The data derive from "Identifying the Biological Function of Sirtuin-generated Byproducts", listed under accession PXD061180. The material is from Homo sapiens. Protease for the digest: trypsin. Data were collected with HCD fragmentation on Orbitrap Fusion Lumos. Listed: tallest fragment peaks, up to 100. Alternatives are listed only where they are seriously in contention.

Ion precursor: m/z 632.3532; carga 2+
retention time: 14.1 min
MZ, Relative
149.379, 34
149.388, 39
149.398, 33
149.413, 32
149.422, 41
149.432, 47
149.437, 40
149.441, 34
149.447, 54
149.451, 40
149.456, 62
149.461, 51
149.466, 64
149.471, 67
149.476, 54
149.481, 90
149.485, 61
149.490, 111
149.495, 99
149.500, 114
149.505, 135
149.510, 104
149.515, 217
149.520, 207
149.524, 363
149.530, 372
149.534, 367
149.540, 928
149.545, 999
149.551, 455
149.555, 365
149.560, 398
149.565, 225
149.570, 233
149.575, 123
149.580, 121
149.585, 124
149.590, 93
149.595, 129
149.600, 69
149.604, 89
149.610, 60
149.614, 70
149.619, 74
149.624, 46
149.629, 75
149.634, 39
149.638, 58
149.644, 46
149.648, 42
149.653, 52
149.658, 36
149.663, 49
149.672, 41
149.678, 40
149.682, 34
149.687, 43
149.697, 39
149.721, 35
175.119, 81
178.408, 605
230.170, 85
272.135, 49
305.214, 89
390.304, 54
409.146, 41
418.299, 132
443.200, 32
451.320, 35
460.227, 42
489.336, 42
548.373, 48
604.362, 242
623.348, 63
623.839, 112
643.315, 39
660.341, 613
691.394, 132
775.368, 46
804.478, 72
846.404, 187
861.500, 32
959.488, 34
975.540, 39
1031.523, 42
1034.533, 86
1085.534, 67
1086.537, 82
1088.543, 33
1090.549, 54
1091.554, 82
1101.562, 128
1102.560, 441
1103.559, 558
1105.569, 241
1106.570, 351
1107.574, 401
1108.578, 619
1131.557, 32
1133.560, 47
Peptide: (tmtpro)-IADSIGNNR 0.90
Modified residues: a TMTpro tag on the N-terminus | Elemental formula: C46[13C]7H91N15[15N]2O18 | Calculated monoisotopic mass: 1262.6904 Da | Precursor error: +1.2 ppm | Intensity explained: 15% | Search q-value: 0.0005 | Source protein: Protein NEDD1 (NEDD1, Q8NHV4) | Species: Homo sapiens | Observed mass: 1262.692 Da | Order taken from the database: none
Annotation:
mz,ion
175.119,y1
272.135,y2-NH3
305.214,cleaved tag
390.304,a1
418.299,b1
443.200,y4-NH3
460.227,y4
489.336,b2
604.362,b3
623.348,parent-H2O(2+)
623.839,parent-NH3(2+)
643.315,y6-NH3
660.341,y6
691.394,b4
775.368,y7
804.478,b5
846.404,y8
861.500,b6
975.540,b7